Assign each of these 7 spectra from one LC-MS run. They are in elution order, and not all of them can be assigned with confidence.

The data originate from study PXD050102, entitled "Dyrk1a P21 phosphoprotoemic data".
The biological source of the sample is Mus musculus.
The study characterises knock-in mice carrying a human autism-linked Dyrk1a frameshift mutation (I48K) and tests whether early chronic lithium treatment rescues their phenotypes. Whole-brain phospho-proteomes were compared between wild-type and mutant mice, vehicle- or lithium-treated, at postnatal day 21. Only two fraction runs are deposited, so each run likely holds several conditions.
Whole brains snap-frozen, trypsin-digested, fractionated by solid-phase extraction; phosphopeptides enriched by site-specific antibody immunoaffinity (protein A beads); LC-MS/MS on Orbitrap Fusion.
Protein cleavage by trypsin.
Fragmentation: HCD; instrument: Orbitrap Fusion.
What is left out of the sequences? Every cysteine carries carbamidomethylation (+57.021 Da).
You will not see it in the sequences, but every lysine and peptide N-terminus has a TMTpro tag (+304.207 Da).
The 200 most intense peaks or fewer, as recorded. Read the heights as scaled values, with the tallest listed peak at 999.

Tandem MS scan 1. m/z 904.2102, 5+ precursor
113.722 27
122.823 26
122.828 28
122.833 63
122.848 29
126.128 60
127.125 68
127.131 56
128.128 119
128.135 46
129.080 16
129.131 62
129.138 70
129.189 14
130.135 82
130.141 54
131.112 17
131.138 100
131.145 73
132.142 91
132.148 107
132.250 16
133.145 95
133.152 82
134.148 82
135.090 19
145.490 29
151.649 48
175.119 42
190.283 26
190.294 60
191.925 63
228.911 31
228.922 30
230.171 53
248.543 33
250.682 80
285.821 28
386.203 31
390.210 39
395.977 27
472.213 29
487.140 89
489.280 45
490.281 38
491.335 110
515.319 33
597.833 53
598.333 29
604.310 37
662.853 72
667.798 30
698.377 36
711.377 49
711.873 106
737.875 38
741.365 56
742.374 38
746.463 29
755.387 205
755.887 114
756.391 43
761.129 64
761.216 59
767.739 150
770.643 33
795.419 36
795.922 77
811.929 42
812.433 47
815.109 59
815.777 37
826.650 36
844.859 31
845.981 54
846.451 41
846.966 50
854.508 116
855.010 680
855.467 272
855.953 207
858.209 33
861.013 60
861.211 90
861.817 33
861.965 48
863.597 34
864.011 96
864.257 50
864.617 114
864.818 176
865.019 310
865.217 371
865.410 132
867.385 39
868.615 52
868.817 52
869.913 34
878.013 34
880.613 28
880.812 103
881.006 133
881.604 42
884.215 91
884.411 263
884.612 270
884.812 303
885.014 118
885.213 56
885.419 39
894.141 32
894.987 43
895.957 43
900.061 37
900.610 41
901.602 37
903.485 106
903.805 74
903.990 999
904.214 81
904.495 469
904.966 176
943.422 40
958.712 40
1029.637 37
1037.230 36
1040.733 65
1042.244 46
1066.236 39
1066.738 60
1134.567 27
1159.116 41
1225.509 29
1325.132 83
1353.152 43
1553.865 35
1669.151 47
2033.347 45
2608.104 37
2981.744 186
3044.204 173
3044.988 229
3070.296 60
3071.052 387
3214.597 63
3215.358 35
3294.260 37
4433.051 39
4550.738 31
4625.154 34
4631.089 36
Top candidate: RVNSSAFQEADIVSS(+79.97)KDS(+79.97)GHGDSEQGDSDHDVTNR with an M+2 precursor
Probability correct: 20%
Close rivals: RVNSSAFQEADIVSSKDS(+79.97)GHGDS(+79.97)EQGDSDHDVTNR with an M+2 precursor (prob. 15%); RVNSSAFQEADIVS(+79.97)S(+79.97)KDSGHGDSEQGDSDHDVTNR with an M+2 precursor (prob. 15%); RVNSSAFQEADIVS(+79.97)SKDS(+79.97)GHGDSEQGDSDHDVTNR with an M+2 precursor (prob. 15%); another sequence or form (prob. 35%)
Positional isomers that this scan does not fully resolve.
Peak identities, assuming the first:
175.119 → y1
390.210 → y3
489.280 → y4
604.310 → y5
741.365 → y6
943.422 → y8
472.213 → y8++
597.833 → b8++
755.387 → b11++
811.929 → b12++
884.215 → parent-H3PO4^5
903.805 → parent^5
126.128 → reporter
127.125 → reporter
127.131 → reporter
128.128 → reporter
128.135 → reporter
129.131 → reporter
129.138 → reporter
130.135 → reporter
130.141 → reporter
131.138 → reporter
131.145 → reporter
132.142 → reporter
132.148 → reporter
133.145 → reporter
133.152 → reporter
134.148 → reporter
598.333 → b8++ isotope
742.374 → y6 isotope
755.887 → b11++ isotope
756.391 → b11++ 2nd isotope
812.433 → b12++ isotope
884.411 → parent-H3PO4^5 isotope
884.612 → parent-H3PO4^5 2nd isotope
884.812 → parent-H3PO4^5 3rd isotope

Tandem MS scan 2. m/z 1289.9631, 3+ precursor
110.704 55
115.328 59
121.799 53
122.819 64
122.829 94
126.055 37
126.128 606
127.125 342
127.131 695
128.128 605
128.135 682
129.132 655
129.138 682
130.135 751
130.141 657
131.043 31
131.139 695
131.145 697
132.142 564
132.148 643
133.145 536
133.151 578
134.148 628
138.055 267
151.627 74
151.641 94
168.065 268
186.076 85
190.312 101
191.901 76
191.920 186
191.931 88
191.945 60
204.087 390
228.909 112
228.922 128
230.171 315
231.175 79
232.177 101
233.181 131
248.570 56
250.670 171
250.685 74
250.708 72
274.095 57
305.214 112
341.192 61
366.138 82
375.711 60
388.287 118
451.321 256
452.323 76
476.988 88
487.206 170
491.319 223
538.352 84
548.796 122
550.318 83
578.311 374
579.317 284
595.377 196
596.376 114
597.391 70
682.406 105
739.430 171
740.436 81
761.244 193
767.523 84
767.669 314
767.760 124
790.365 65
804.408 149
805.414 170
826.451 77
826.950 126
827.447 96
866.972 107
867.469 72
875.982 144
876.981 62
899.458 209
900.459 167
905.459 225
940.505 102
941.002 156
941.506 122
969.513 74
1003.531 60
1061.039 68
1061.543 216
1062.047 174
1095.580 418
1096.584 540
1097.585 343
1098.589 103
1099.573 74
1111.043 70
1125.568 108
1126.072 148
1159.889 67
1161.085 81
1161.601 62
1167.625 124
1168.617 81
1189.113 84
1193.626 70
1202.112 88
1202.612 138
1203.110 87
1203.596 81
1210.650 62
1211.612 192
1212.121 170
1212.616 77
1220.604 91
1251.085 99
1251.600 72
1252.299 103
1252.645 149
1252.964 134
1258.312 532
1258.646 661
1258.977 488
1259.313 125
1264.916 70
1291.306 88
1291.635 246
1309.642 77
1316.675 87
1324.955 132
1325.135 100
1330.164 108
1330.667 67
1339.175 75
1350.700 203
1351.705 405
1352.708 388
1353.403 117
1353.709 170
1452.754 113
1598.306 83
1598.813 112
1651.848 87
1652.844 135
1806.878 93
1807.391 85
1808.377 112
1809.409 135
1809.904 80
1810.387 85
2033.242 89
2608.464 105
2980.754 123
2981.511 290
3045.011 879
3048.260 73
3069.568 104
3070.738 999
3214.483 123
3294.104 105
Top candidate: GSEPETPS(+79.97)EKVEGSN(+0.98)GAATPSAPVCGSGSK
Probability correct: 50%
Close rivals: GSEPETPSEKVEGSNGAAT(+79.97)PSAPVCGSGSK with an M+1 precursor (prob. 20%); GSEPETPS(+79.97)EKVEGSNGAATPSAPVCGSGSK with an M+1 precursor (prob. 10%); GSEPETPSEKVEGS(+79.97)NGAATPSAPVCGSGSK with an M+1 precursor (prob. 5%)
Peak identities, assuming the first:
451.321 → y1
538.352 → y2
595.377 → y3
682.406 → y4
739.430 → y5
899.458 → y6
1095.580 → y8
1350.700 → y11
578.311 → b3
804.408 → b5
905.459 → b6
1251.085 → b19-NH3++
550.318 → a3
305.214 → tag ion
126.128 → reporter
127.125 → reporter
127.131 → reporter
128.128 → reporter
128.135 → reporter
129.132 → reporter
129.138 → reporter
130.135 → reporter
130.141 → reporter
131.139 → reporter
131.145 → reporter
132.142 → reporter
132.148 → reporter
133.145 → reporter
133.151 → reporter
134.148 → reporter
452.323 → y1 isotope
579.317 → b3 isotope
596.376 → y3 isotope
740.436 → y5 isotope
900.459 → y6 isotope
1096.584 → y8 isotope
1097.585 → y8 2nd isotope
1098.589 → y8 3rd isotope

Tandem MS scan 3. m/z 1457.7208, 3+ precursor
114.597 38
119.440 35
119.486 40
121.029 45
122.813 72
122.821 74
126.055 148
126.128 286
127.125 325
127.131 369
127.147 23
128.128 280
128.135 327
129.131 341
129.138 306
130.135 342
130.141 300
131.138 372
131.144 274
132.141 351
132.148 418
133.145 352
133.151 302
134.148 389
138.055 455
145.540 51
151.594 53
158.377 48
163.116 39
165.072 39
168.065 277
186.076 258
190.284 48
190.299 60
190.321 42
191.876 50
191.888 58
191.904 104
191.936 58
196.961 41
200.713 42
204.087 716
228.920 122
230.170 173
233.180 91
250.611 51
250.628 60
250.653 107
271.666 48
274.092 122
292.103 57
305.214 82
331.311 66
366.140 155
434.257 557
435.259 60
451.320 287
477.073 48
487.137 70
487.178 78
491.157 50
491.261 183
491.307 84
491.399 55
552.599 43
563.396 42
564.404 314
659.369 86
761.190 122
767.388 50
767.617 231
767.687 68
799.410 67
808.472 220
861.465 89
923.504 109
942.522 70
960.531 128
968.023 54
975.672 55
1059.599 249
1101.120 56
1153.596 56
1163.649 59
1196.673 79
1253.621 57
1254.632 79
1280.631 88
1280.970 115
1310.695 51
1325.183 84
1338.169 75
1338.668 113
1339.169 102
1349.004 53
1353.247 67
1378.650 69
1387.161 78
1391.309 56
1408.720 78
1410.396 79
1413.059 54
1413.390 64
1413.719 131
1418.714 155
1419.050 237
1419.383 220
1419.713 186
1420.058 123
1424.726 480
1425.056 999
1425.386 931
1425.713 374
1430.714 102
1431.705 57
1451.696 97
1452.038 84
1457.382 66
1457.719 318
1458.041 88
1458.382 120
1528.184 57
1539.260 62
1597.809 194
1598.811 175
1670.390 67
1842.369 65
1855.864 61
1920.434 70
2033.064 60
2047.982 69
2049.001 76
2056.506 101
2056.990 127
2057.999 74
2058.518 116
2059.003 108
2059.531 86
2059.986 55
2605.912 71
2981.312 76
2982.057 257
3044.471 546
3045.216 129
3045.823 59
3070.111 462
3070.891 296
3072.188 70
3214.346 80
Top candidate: EPQTTVVHNATDGIKGS(+79.97)TESCNTTTEDEDLK with an M+1 precursor
Probability correct: 40%
Close rivals: EPQTTVVHNATDGIKGSTESCNT(+79.97)TTEDEDLK with an M+1 precursor (prob. 25%); EPQTTVVHNATDGIKGSTES(+79.97)CNTTTEDEDLK with an M+1 precursor (prob. 20%); EPQTTVVHNATDGIKGST(+79.97)ESCNTTTEDEDLK with an M+1 precursor (prob. 10%)
Positional isomers that this scan does not fully resolve.
Peak identities, assuming the first:
451.320 → y1
564.404 → y2
808.472 → y4
923.504 → y5
1153.596 → y7
1254.632 → y8
1387.161 → y19++
1920.434 → y29++
434.257 → b1
659.369 → b3
861.465 → b5
960.531 → b6
1059.599 → b7
1196.673 → b8
1310.695 → b9
1597.809 → b12
799.410 → b12++
1338.169 → y19-H3PO4++
1378.650 → y19-NH3++
942.522 → b6-H2O
1163.649 → b17-H3PO4++
1424.726 → parent-H3PO4+++
1451.696 → parent-NH3+++
1457.382 → parent+++
491.157 → internal ESCN
305.214 → tag ion
126.128 → reporter
127.125 → reporter
127.131 → reporter
128.128 → reporter
128.135 → reporter
129.131 → reporter
129.138 → reporter
130.135 → reporter
130.141 → reporter
131.138 → reporter
131.144 → reporter
132.141 → reporter
132.148 → reporter
133.145 → reporter
133.151 → reporter
134.148 → reporter
435.259 → b1 isotope
1338.668 → y19-H3PO4++ isotope
1339.169 → y19-H3PO4++ 2nd isotope
1425.056 → parent-H3PO4+++ isotope
1425.386 → parent-H3PO4+++ 2nd isotope
1425.713 → parent-H3PO4+++ 3rd isotope
1452.038 → parent-NH3+++ isotope
1457.719 → parent+++ isotope
1458.041 → parent+++ 2nd isotope
1458.382 → parent+++ 3rd isotope
1598.811 → b12 isotope

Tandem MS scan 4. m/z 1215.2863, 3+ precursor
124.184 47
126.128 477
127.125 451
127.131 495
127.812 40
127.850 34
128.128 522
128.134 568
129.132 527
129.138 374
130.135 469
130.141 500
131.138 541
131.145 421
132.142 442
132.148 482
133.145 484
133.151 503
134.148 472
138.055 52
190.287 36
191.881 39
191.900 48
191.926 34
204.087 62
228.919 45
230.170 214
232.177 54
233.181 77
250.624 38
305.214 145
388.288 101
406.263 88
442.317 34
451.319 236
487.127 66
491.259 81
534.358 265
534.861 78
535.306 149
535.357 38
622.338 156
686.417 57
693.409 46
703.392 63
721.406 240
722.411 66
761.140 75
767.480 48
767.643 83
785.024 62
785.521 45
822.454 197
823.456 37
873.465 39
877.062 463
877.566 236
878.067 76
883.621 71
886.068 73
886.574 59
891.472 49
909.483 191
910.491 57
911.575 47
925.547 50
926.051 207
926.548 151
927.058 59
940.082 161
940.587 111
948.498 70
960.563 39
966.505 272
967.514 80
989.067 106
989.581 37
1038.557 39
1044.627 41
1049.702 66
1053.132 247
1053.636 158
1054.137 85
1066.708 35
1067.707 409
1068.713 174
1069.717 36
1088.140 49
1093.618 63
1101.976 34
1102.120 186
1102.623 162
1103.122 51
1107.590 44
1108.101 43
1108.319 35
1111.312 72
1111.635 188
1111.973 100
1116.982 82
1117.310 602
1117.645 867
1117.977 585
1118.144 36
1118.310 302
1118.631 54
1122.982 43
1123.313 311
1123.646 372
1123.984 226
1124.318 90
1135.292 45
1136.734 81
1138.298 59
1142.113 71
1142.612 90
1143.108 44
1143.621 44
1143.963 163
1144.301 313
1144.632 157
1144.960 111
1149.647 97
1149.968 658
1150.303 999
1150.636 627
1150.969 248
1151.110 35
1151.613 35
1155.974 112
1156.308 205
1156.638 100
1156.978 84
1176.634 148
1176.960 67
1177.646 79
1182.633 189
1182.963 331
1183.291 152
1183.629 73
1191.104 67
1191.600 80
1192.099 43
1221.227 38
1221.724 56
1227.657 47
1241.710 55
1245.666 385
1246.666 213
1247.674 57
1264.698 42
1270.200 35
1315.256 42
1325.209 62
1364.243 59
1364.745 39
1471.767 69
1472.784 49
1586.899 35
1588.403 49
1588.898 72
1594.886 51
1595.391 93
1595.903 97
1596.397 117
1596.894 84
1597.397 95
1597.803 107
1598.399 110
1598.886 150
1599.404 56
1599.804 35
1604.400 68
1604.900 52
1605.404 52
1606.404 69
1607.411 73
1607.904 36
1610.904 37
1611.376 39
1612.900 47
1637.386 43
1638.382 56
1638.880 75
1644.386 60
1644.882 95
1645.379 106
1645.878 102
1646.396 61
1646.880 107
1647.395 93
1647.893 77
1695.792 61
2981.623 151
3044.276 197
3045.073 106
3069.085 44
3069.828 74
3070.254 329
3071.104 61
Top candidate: TESVTSGPLS(+79.97)PEGS(+79.97)PSKS(+79.97)PSKK
Probability correct: 99%
Formula: C124[13C]28H258N29[15N]8O57P3 | Intensity explained: 50%
Peak identities:
451.319 → y1
883.621 → y2
442.317 → y2++
1067.707 → y4
534.358 → y4++
926.051 → y8++
1151.110 → y12++
406.263 → b1
535.306 → b2
622.338 → b3
721.406 → b4
822.454 → b5
909.483 → b6
966.505 → b7
1176.634 → b9
1049.702 → y4-H2O
1136.734 → y5-H3PO4
785.024 → y6-H3PO4++
877.062 → y8-H3PO4++
960.563 → y9-H3PO4++
989.067 → y10-H3PO4++
1102.120 → y12-H3PO4++
1142.113 → y12-H2O++
703.392 → b4-H2O
891.472 → b6-H2O
948.498 → b7-H2O
1245.666 → b10-H3PO4
1471.767 → b12-H3PO4
1695.792 → b14-H3PO4
693.409 → a4
1182.633 → parent-H3PO4+++
305.214 → tag ion
126.128 → reporter
127.125 → reporter
127.131 → reporter
128.128 → reporter
128.134 → reporter
129.132 → reporter
129.138 → reporter
130.135 → reporter
130.141 → reporter
131.138 → reporter
131.145 → reporter
132.142 → reporter
132.148 → reporter
133.145 → reporter
133.151 → reporter
134.148 → reporter
534.861 → y4++ isotope
722.411 → b4 isotope
785.521 → y6-H3PO4++ isotope
823.456 → b5 isotope
877.566 → y8-H3PO4++ isotope
878.067 → y8-H3PO4++ 2nd isotope
910.491 → b6 isotope
926.548 → y8++ isotope
927.058 → y8++ 2nd isotope
967.514 → b7 isotope
1068.713 → y4 isotope
1069.717 → y4 2nd isotope
1102.623 → y12-H3PO4++ isotope
1103.122 → y12-H3PO4++ 2nd isotope
1142.612 → y12-H2O++ isotope
1143.108 → y12-H2O++ 2nd isotope
1151.613 → y12++ isotope
1177.646 → b9 isotope
1182.963 → parent-H3PO4+++ isotope
1183.291 → parent-H3PO4+++ 2nd isotope
1183.629 → parent-H3PO4+++ 3rd isotope
1246.666 → b10-H3PO4 isotope
1247.674 → b10-H3PO4 2nd isotope

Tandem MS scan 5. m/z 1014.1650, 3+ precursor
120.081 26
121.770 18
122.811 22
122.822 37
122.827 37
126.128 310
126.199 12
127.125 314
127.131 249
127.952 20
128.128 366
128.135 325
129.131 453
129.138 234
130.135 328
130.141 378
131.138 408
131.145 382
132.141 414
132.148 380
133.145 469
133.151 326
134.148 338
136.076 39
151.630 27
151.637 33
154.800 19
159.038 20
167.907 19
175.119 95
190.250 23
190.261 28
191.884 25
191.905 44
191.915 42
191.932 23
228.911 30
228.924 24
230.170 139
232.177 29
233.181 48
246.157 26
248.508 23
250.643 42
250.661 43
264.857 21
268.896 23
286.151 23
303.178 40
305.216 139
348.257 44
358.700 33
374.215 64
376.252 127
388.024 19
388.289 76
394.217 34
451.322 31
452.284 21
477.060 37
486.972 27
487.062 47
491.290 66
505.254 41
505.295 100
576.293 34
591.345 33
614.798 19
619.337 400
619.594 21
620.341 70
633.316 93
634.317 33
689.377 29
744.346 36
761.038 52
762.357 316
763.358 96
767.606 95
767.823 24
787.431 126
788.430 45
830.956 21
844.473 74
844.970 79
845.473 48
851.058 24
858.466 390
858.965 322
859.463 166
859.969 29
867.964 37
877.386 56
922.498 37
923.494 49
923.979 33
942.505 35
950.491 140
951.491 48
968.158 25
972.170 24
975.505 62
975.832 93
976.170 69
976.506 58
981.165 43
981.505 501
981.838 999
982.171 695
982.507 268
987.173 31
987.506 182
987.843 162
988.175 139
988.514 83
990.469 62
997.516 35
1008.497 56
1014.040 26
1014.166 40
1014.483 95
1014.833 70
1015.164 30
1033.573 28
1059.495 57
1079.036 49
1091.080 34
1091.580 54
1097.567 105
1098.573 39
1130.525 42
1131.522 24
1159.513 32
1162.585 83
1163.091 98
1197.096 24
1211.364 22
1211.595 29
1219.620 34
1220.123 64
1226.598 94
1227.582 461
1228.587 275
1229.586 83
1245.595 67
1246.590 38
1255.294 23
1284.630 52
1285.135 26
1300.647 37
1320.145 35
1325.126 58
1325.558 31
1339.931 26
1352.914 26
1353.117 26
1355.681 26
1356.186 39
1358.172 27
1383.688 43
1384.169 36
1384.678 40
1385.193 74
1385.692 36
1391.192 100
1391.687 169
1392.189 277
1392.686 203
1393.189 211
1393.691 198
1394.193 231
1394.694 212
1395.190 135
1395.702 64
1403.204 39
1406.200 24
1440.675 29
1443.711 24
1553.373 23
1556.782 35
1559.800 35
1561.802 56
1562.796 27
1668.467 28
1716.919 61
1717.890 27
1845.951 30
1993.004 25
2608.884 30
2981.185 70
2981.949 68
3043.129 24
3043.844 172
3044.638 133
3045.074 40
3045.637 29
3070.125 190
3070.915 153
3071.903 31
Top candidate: AQ(+0.98)NPAY(+79.97)FEGKPASLDEGAMAGAR
Probability correct: 85%
Close rivals: AQN(+0.98)PAY(+79.97)FEGKPASLDEGAMAGAR (prob. 5%)
Formula: C117[13C]14H205N30[15N]4O44PS | Intensity explained: 58%
Peak identities, assuming the first:
175.119 → y1
246.157 → y2
303.178 → y3
374.215 → y4
505.254 → y5
576.293 → y6
633.316 → y7
762.357 → y8
877.386 → y9
990.469 → y10
1245.595 → y13
867.964 → y15++
376.252 → b1
505.295 → b2
619.337 → b3
787.431 → b5
286.151 → y3-NH3
744.346 → y8-H2O
1059.495 → y11-H2O
1130.525 → y12-H2O
1227.582 → y13-H2O
1716.919 → y15-H2O
1717.890 → y15-NH3
1845.951 → y16-H2O
1993.004 → y17-H2O
1159.513 → b7-H2O
1325.126 → b19-H2O++
348.257 → a1
591.345 → a3
981.505 → parent-H3PO4+++
1008.497 → parent-NH3+++
1014.166 → parent+++
120.081 → immonium F
136.076 → immonium Y
305.216 → tag ion
126.128 → reporter
127.125 → reporter
127.131 → reporter
128.128 → reporter
128.135 → reporter
129.131 → reporter
129.138 → reporter
130.135 → reporter
130.141 → reporter
131.138 → reporter
131.145 → reporter
132.141 → reporter
132.148 → reporter
133.145 → reporter
133.151 → reporter
134.148 → reporter
620.341 → b3 isotope
634.317 → y7 isotope
763.358 → y8 isotope
788.430 → b5 isotope
981.838 → parent-H3PO4+++ isotope
982.171 → parent-H3PO4+++ 2nd isotope
982.507 → parent-H3PO4+++ 3rd isotope
1131.522 → y12-H2O isotope
1228.587 → y13-H2O isotope
1229.586 → y13-H2O 2nd isotope
1246.590 → y13 isotope

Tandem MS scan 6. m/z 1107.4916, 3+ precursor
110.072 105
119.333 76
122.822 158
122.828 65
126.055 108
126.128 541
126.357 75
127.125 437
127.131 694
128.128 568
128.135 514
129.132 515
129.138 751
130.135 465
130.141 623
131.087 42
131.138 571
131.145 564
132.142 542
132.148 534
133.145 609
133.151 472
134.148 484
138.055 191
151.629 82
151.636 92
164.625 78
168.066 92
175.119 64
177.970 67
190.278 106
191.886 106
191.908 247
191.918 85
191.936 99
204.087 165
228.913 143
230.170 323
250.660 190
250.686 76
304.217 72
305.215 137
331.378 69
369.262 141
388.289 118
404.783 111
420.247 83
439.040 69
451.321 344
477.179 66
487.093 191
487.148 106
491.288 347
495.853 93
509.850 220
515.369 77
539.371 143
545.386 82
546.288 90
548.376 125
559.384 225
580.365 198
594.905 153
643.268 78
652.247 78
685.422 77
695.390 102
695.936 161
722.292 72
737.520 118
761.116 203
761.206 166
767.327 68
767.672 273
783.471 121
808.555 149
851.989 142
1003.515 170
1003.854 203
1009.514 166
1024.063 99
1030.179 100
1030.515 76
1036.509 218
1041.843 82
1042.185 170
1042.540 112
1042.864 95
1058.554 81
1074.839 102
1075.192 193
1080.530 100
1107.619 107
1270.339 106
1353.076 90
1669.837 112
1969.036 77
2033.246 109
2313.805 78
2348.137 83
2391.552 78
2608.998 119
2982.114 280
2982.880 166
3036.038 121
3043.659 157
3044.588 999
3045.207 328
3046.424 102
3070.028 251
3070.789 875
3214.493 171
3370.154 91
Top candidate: unassigned

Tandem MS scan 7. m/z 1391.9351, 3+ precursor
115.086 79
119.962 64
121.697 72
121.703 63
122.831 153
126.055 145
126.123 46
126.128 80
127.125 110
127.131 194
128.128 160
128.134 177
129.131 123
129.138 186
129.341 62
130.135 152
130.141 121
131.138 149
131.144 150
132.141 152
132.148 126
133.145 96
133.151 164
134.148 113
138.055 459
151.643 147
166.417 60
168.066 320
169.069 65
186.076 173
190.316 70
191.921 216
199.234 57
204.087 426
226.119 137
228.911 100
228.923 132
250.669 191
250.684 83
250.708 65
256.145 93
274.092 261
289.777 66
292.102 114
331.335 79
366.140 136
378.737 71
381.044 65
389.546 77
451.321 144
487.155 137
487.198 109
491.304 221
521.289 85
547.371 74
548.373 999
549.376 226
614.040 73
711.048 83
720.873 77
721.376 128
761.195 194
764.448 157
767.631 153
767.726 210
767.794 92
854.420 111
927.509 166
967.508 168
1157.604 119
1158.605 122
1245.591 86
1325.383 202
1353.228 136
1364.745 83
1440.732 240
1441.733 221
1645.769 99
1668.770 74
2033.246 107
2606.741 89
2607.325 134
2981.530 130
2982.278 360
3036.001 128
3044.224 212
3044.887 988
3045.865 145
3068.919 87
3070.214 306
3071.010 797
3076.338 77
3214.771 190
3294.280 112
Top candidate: SEGFELY(+79.97)NNS(+79.97)AQN(+0.98)GSPESPQMPWTEYSEPK with an M+1 precursor
Probability correct: 20%
Close rivals: SEGFELYNNSAQNGS(+79.97)PES(+79.97)PQMPWTEYSEPK with an M+2 precursor (prob. 20%); SEGFELY(+79.97)NNSAQNGSPES(+79.97)PQMPWTEYSEPK with an M+2 precursor (prob. 10%); SEGFELY(+79.97)NNSAQNGS(+79.97)PESPQMPWTEYSEPK with an M+2 precursor (prob. 10%); another sequence or form (prob. 40%)
Peak identities, assuming the first:
451.321 → y1
548.373 → y2
764.448 → y4
927.509 → y5
1157.604 → y7
1440.732 → y9
720.873 → y9++
521.289 → b2
854.420 → b5
967.508 → b6
126.123 → reporter
126.128 → reporter
127.125 → reporter
127.131 → reporter
128.128 → reporter
128.134 → reporter
129.131 → reporter
129.138 → reporter
130.135 → reporter
130.141 → reporter
131.138 → reporter
131.144 → reporter
132.141 → reporter
132.148 → reporter
133.145 → reporter
133.151 → reporter
134.148 → reporter
549.376 → y2 isotope
721.376 → y9++ isotope
1158.605 → y7 isotope
1441.733 → y9 isotope